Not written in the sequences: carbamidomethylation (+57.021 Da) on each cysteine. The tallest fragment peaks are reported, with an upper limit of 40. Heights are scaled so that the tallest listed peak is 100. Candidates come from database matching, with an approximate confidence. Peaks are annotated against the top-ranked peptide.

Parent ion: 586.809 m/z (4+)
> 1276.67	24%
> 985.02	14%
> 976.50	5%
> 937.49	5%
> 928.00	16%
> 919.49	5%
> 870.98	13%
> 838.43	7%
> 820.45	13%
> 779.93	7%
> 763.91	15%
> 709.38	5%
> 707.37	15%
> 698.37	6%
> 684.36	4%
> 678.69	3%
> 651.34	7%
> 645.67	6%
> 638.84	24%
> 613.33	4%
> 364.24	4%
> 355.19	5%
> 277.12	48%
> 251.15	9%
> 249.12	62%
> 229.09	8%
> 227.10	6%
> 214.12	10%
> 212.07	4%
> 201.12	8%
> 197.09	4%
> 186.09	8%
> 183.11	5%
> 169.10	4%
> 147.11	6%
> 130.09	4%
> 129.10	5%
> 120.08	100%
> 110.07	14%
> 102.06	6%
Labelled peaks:
- 120.08: F immonium
- 249.12: a2
- 277.12: b2
- 638.84: y10++
- 1276.67: y10
- 928.00: y15++
- 707.37: y11++
- 763.91: y12++
- 110.07: H immonium
- 985.02: y16++
- 820.45: y13++
- 870.98: y14++
- 214.12: int(VN)
- 251.15: int(LH)
- 229.09: int(NN)
- 838.43: y6
- 102.06: E immonium
- 698.37: y11-H2O++
- 227.10: int(PE)
- 147.11: y1
- 937.49: y7
- 709.38: y5
- 919.49: y7-H2O
- 129.10: y1-H2O
- 355.19: y5++
- 130.09: y1-NH3
- 364.24: int(ILH)
Putative peptide: FEVNNTILHPEIVECRVFK
Certainty: 99%
Chemical formula: C106H166N28O30S
Species: Homo sapiens
Neutral mass: 2343.207 Da

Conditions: The specimen is from Homo sapiens. The protein sample was treated with trypsin for digestion. The method of fragmentation was HCD.